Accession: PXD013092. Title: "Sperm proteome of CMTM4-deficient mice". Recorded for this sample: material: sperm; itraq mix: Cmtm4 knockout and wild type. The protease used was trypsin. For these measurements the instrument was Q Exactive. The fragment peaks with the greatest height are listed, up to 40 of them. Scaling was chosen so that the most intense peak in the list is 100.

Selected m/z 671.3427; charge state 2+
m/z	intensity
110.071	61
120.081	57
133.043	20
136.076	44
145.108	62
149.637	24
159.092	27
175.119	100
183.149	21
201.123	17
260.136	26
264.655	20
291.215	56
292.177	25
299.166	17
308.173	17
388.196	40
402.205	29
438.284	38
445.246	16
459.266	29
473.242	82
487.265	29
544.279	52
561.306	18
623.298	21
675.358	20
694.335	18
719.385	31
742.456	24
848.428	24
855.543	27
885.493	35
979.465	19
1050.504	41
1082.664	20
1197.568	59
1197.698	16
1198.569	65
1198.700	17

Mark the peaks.
* 120.081 = immonium F
* 133.043 = immonium C(cam)
* 145.108 = cleaved tag
* 175.119 = y1
* 292.177 = b1
* 623.298 = b4
* 694.335 = b5
* 719.385 = y6
* 848.428 = y7
* 979.465 = y8
* 1050.504 = y9

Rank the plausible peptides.
[+144.1021]-FAMEALSC[+57.0215]IR
Est. probability: 0.99

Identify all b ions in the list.
b1, b4 and b5.